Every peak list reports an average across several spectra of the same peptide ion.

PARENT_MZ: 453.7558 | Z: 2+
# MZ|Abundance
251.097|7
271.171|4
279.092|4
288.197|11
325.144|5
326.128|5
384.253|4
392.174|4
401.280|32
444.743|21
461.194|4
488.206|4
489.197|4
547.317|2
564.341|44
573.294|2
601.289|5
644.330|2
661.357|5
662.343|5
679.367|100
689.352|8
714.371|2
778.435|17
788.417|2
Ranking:
* QVDYLLR, 99%
Modifications: none | Chemical formula: C41H67N11O12 | Source protein: Ribulose bisphosphate carboxylase small subunit, chloroplastic (RBCS, P05348) | Position in protein: 76-82 | Taxon: Zea mays | Order not fixed by the main ion series: L6-R7
Peak annotations: 251.097 int DY-CO, 271.171 y2-NH3, 279.092 int DY, 288.197 y2, 325.144 b3-H2O, 326.128 b3-NH3, 384.253 y3-NH3, 392.174 int DYL, 401.280 y3, 444.743 precursor-H2O(2+), 488.206 b4-H2O, 489.197 b4-NH3, 547.317 y4-NH3, 564.341 y4, 601.289 b5-H2O, 661.357 y5-H2O, 662.343 y5-NH3, 679.367 y5, 714.371 b6-H2O, 778.435 y6

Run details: Organism of origin: Zea mays. Fragmentation type: CID.